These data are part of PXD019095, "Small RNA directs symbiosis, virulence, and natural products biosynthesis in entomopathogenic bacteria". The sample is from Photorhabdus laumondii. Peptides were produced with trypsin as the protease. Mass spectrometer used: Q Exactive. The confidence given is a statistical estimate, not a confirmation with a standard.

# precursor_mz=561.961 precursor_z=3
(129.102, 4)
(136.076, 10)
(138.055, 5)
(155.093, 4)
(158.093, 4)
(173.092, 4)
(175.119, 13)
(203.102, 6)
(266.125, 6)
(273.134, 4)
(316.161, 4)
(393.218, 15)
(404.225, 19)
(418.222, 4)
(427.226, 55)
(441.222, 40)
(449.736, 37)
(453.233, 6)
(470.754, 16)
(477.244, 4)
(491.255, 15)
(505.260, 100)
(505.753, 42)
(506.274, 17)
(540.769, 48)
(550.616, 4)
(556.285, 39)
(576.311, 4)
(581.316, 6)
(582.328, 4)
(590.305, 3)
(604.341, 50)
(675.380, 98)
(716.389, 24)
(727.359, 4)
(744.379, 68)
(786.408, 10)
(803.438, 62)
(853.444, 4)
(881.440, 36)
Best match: RVHTSYHQAVTATGR
Confidence: very high, 99%
Modifications: none | Calculated monoisotopic mass: 1682.8601 Da | Explained intensity: 65% | Cleavages seen: 8 of 14 | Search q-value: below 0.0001 | Protein match: DNA polymerase I (polA, A0A6L9JLA7) | Species: Photorhabdus laumondii
Labelled peaks:
y(1)	175.119
y(4)	404.225
y(6)	604.341
y(7)	675.380
y(8)	803.438
y(9)^2	470.754
b(5)	581.316
b(6)	744.379
b(7)	881.440
b(7)^2	441.222
b(9)^2	540.769
b(10)^2	590.305
y(1)-NH3	158.093
y(3)-NH3	316.161
y(8)-NH3	786.408
y(8)-H2O^2	393.218
b(6)-NH3	727.359
a(6)	716.389
a(7)	853.444
p-NH3^3	556.285
internal TA	173.092
internal HQ	266.125
imm Y	136.076
b(5) iso1	582.328